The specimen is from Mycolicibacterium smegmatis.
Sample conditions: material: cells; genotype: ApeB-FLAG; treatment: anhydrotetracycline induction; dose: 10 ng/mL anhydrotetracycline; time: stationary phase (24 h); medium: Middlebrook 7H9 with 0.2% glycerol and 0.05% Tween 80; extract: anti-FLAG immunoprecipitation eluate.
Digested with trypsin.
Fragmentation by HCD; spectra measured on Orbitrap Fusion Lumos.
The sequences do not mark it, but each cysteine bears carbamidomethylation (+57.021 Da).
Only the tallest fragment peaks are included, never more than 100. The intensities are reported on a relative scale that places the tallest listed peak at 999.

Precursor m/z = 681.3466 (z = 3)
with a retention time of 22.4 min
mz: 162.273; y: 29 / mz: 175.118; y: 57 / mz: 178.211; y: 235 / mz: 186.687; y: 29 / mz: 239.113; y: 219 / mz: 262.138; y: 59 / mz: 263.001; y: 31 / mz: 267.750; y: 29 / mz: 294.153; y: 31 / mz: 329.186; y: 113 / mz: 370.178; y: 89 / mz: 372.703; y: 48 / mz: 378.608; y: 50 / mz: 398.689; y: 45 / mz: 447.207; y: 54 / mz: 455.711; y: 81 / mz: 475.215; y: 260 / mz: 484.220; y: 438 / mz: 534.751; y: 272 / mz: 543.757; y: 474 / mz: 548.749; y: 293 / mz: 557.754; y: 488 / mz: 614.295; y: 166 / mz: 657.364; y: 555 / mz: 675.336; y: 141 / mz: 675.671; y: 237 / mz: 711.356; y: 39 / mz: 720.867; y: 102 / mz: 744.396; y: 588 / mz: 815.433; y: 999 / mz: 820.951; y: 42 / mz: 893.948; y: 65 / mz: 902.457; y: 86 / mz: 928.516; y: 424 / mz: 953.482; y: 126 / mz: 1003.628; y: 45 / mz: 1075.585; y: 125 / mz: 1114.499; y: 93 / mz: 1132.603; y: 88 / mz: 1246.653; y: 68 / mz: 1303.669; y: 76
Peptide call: HTVYTHGNGFIASPANTVR (firm, 99%)
Mods: none
Molecular formula: C90H136N28O27
Calculated monoisotopic mass: 2041.0130 Da
Matched intensity: 79%
Source protein: UPF0182 protein MSMEG_1959/MSMEI_1915 (MSMEG_1959, A0QTT7)
Taxon: Mycolicibacterium smegmatis
Ions assigned:
ion	m/z
y1	175.118
y6	657.364
y6^2+	329.186
y7	744.396
y7^2+	372.703
y8	815.433
y9	928.516
y10	1075.585
y11	1132.603
y12	1246.653
y13	1303.669
y14^2+	720.867
y17^2+	902.457
b2	239.113
b6^2+	370.178
b7^2+	398.689
b8^2+	455.711
b9^2+	484.220
b10	1114.499
b10^2+	557.754
b11^2+	614.295
y17-NH3^2+	893.948
b9-H2O^2+	475.215
b10-H2O^2+	548.749
precursor-H2O^3+	675.336
precursor-NH3^3+	675.671